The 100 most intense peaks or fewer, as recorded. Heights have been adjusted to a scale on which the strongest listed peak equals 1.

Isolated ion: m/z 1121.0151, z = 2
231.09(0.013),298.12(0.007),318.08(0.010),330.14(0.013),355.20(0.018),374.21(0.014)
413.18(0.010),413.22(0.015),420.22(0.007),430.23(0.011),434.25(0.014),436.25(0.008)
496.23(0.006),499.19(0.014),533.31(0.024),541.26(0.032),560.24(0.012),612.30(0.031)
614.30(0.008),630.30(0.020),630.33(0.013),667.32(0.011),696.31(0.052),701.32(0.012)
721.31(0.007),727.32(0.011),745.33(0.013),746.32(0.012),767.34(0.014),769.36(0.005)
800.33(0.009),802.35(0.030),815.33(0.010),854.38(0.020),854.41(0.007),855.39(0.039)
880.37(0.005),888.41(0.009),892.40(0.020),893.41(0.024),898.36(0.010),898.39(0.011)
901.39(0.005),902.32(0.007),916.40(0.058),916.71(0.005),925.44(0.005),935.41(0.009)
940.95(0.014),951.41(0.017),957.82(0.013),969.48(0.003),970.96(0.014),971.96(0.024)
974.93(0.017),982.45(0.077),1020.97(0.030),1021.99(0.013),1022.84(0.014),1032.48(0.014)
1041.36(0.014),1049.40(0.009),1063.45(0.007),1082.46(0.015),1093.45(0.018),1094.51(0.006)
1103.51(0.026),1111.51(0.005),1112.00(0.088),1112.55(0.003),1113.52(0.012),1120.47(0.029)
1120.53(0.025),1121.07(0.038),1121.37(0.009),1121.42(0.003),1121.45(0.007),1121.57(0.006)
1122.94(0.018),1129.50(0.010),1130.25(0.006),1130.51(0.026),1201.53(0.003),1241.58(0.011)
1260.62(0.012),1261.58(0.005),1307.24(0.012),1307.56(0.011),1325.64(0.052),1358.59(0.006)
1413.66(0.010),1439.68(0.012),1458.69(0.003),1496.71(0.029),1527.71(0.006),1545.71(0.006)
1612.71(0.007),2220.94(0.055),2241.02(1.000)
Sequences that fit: {"EATGVTADGNPVFGASAGTEDFK": 0.99}
Modified residues: none
Error: -3.4 ppm
Matched intensity: 64%
Bond coverage: 12 of 22
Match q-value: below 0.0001
Neutral mass: 2240.016 Da
Labelled peaks: 2241.02 parent, 1112.00 parent-H2O++, 982.45 y10, 916.40 b10, 1325.64 y13, 696.31 y6, 541.26 b6-H2O, 612.30 b7-H2O, 1020.97 y21++, 802.35 b9, 1496.71 y15, 854.38 y8, 892.40 y18++, 630.30 b7, 767.34 y7, 745.33 b8, 1439.68 y14, 727.32 b8-H2O, 898.39 b10-H2O, 1241.58 b13-H2O, 1129.50 y11, 1545.71 b17, 1094.51 b12-H2O, 1527.71 b17-H2O, 1111.51 y11-H2O, 925.44 y9

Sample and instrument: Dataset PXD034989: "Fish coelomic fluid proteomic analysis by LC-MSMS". Digestion enzyme: trypsin. Instrument used: timsTOF Pro.